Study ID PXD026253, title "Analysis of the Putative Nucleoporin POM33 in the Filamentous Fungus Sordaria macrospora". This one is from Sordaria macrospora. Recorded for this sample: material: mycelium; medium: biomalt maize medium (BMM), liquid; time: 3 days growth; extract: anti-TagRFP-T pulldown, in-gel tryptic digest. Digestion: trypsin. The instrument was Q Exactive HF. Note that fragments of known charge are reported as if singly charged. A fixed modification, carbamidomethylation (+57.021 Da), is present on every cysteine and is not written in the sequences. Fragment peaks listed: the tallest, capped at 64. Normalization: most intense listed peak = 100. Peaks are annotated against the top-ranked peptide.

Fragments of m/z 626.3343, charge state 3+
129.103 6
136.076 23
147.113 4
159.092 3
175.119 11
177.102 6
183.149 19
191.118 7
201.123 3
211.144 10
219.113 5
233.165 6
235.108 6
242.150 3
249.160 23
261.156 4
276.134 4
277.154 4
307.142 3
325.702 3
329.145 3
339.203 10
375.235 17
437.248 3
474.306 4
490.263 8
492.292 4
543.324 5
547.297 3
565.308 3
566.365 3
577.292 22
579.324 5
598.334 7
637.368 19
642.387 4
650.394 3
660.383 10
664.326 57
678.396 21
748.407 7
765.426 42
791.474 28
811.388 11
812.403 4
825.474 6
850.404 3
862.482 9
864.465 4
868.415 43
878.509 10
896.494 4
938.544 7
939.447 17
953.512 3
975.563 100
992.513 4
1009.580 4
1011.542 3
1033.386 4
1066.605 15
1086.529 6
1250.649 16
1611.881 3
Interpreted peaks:
* 175.12 = y1 +R
* 375.24 = y3 +SL
* 490.26 = y4 +D
* 577.29 = y5 +S
* 664.33 = y6 +S
* 811.39 = y7 +F
* 868.42 = y8 +G
* 939.45 = y9 +A
* 1086.53 = y10 +F
* 242.15 = b3 +IGA
* 492.29 = b5 +IH
* 579.32 = b6 +S
* 678.40 = b7 +V
* 791.47 = b8 +I
* 938.54 = b9 +F
* 1009.58 = b10 +A
* 1066.61 = b11 +G
* 850.40 = y8-18
* 660.38 = b7-18
* 598.33 = b12-18(2+)
* 650.39 = a7
* 191.12 = internal-FA-28
* 201.12 = internal-SL
* 219.11 = internal-FA
* 235.11 = internal-FS
* 276.13 = internal-FAG
* 437.25 = internal-IHSV
First choice: IGAIHSVIFAGFSSDSLR (confidence 0.99)
Mods: none
Theoretical neutral mass: 1875.9843 Da
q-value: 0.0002
Protein match: Acetyl-coenzyme A synthetase (SMACR_04207, A0A8S8ZCQ0)
Neutral mass: 1875.981 Da
Stretches of unproven order: I1-A3, I4-H5, S16-L17